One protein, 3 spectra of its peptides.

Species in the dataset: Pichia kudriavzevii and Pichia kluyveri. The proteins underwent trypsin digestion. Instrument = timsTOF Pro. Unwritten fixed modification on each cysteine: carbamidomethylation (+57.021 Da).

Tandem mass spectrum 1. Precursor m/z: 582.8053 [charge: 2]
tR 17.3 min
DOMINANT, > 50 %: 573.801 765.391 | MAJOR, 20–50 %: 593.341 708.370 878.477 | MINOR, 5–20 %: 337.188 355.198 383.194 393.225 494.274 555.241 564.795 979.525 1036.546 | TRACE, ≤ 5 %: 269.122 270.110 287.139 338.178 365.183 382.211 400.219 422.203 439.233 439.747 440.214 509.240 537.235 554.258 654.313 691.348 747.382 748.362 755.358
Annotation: y3 = 393.225, y4 = 494.274, y5 = 593.341, y6 = 708.370, y7 = 765.391, y8 = 878.477, y9 = 979.525, y10 = 1036.546, b3 = 287.139, b4 = 400.219, y6-17 = 691.348, y7-18 = 747.382, y7-17 = 748.362, b3-18 = 269.122, b3-17 = 270.110, b4-18 = 382.211, b5-18 = 439.233, b5-17 = 440.214, b6-18 = 554.258, b6-17 = 555.241, b7-17 = 654.313, b8-17 = 755.358, precursor-18^2+ = 573.801
Ranking:
- QGTIGDVTFAR, almost certain

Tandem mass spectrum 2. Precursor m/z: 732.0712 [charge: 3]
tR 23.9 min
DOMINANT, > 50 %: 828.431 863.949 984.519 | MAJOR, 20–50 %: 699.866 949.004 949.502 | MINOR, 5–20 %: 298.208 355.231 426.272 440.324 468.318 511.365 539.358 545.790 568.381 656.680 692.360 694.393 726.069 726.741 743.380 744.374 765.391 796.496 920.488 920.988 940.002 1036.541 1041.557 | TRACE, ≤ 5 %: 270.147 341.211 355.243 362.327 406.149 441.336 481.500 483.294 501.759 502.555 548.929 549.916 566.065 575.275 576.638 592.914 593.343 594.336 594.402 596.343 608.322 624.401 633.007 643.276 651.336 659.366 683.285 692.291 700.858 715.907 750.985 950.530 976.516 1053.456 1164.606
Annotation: y5 = 593.343, y7 = 765.391, y10 = 1036.541, y11 = 1164.606, y12^2+ = 651.336, y13^2+ = 699.866, y14^2+ = 743.380, y16^2+ = 828.431, y17^2+ = 863.949, y18^2+ = 920.488, y19^2+ = 949.004, y19^3+ = 633.007, y20^2+ = 984.519, y20^3+ = 656.680, b3 = 298.208, b4 = 355.231, b5 = 468.318, b6 = 539.358, b9 = 796.496, y19-18^2+ = 940.002, a5 = 440.324, a6 = 511.365, precursor-18^3+ = 726.069, y18^2+ isotope = 920.988, y19^2+ isotope = 949.502
Ranking:
- LIAGIAGISPHQGTIGDVTFAR, almost certain

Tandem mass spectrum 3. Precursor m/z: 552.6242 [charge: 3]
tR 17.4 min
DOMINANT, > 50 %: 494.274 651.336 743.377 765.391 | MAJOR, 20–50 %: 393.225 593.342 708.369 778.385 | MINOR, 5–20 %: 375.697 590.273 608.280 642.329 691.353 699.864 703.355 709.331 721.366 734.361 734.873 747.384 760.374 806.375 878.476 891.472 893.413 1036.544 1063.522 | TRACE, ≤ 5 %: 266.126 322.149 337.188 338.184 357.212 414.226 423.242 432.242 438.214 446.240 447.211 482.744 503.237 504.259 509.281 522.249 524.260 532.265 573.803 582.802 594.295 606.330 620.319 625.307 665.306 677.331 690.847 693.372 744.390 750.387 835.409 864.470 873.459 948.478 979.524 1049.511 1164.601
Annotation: y3 = 393.225, y4 = 494.274, y5 = 593.342, y6 = 708.369, y7 = 765.391, y8 = 878.476, y9 = 979.524, y10 = 1036.544, y11 = 1164.601, y11^2+ = 582.802, y12^2+ = 651.336, y13^2+ = 699.864, y14^2+ = 743.377, b6 = 620.319, b7 = 677.331, b8 = 778.385, b9 = 891.472, b9^2+ = 446.240, b11 = 1063.522, b11^2+ = 532.265, y7-18 = 747.384, y11-18^2+ = 573.803, y12-18^2+ = 642.329, b4-18 = 337.188, b8-18 = 760.374, b9-18 = 873.459, a8 = 750.387, internal HQ = 266.126, internal SPH = 322.149
Ranking:
- GISPHQGTIGDVTFAR, almost certain

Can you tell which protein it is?
Purine nucleoside permease (BOH78_0094, A0A099P6B4, Pichia kudriavzevii).

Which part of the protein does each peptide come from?
LIAGIAGISPHQGTIGDVTFAR (147-168), GISPHQGTIGDVTFAR (153-168), QGTIGDVTFAR (158-168).

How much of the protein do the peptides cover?
Sequence coverage: 22/411 residues, 5%.